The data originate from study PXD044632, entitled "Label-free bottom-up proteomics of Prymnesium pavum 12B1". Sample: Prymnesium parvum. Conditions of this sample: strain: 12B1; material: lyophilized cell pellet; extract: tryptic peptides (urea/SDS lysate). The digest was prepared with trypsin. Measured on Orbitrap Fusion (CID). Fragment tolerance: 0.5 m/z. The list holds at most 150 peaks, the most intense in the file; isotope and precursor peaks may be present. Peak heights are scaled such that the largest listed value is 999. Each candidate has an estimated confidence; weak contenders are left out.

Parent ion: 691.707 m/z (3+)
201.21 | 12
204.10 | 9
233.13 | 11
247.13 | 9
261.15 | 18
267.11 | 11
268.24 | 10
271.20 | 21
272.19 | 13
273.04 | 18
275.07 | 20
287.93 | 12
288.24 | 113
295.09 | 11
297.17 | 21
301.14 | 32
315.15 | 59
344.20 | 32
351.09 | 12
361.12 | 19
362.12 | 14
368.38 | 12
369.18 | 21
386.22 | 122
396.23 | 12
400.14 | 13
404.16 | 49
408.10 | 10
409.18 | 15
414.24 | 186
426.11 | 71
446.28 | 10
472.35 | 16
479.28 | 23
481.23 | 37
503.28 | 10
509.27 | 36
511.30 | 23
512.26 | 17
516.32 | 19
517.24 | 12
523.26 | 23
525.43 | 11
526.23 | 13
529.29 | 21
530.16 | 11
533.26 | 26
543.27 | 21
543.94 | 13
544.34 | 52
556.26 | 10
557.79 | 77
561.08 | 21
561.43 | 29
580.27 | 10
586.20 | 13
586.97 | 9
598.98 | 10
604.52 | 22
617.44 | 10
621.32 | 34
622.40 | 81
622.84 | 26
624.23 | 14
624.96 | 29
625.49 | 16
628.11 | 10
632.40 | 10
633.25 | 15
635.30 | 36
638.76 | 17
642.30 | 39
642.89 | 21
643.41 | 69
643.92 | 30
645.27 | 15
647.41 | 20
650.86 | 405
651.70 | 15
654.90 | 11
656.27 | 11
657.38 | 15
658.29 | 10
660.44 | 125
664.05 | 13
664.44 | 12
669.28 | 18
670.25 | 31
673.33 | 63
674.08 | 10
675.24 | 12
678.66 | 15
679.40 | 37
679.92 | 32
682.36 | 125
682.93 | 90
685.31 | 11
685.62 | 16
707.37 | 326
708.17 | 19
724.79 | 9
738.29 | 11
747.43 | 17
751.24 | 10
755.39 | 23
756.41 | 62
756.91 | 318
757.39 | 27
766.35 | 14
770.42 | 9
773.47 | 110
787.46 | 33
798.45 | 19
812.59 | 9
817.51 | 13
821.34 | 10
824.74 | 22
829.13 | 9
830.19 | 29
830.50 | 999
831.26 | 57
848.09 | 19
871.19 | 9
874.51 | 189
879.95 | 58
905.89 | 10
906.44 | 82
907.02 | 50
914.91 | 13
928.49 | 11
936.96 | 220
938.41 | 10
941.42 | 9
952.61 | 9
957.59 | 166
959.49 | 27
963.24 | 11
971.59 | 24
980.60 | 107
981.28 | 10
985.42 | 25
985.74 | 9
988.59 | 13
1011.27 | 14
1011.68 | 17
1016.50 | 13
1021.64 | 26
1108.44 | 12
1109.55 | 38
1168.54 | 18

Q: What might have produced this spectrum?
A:
  LSNVFVIGEGNRPM(ox)VSLPK 99%

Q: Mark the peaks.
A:
297.17 b3-H2O
315.15 b3
386.22 a4
414.24 b4
529.29 y9++
544.34 b5-NH3
557.79 y10++
561.43 b5
622.40 y11++
643.92 b12++
650.86 y12++
660.44 b6
673.33 y6-NH3
707.37 y13++
756.41 b7-NH3
756.91 y14++
773.47 b7
787.46 y7
830.50 b8 or y15++
879.95 y16++
906.44 b17-H2O++
936.96 y17++
959.49 b9
980.60 y18++

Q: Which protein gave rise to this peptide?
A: 40S ribosomal protein S4 (AB1Y20_009861, A0AB34K5G3), residues 222 to 240.

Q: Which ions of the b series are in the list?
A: b3, b4, b5, b6, b7, b9 and b12.

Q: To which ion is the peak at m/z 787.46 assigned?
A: Assignment for m/z 787.46: y7, i.e. the last 7 residues (PMVSLPK), charge 1+.

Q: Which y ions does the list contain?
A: y7, y9, y10, y11, y12, y13, y14, y16, y17 and y18.